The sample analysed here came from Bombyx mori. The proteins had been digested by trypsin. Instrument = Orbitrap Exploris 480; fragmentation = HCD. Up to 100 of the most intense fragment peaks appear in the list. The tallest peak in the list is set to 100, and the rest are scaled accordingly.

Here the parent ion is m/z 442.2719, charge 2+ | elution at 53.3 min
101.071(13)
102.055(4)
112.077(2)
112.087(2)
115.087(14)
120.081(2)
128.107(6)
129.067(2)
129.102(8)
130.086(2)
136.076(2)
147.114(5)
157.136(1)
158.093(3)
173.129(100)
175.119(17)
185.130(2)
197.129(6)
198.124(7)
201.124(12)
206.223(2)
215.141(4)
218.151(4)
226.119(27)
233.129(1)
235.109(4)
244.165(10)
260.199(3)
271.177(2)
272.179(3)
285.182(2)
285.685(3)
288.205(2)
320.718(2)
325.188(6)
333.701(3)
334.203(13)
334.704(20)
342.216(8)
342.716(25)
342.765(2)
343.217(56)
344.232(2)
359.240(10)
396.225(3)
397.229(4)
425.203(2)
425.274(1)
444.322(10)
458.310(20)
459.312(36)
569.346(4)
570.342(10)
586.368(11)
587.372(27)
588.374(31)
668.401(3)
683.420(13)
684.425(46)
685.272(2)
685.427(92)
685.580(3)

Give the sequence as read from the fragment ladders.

The precursor is at m/z 442.2719, its charge is 2+, and its neutral mass is 882.529 Da.

y ladder as read from the C-terminus, with water plus a proton (19.018) as the base:
y1 175.119: +156.101 = R
y2 288.205: +113.086 = L/I
y3 359.240: +71.035 = A
y4 458.310: +99.070 = V
y5 586.368: +128.058 = Q
y6 683.420: +97.052 = P
Subtracting the last y ion from MH+: 200.12 = maybe L/I + S, or T + V; order not shown

Partial sequence: (200.12 Da)PQVALR. Leu and Ile weigh the same, so both are written L.

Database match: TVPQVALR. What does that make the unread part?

200.12: TV, 200.116 by calculation
The whole peptide comes to 882.529 Da, against 882.529 measured.

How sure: 99%
Peak annotations: [(101.07, "imm Q"), (112.09, "imm R-NH3"), (158.09, "y(1)-NH3"), (173.13, "a(2)"), (175.12, "y(1)"), (201.12, "b(2)"), (271.18, "y(2)-NH3"), (288.21, "y(2)"), (325.19, "int(VPQ)"), (333.70, "y(6)-NH3++"), (342.22, "y(6)++"), (359.24, "y(3)"), (396.23, "int(PQVA)"), (458.31, "y(4)"), (569.35, "y(5)-NH3"), (586.37, "y(5)"), (683.42, "y(6)")]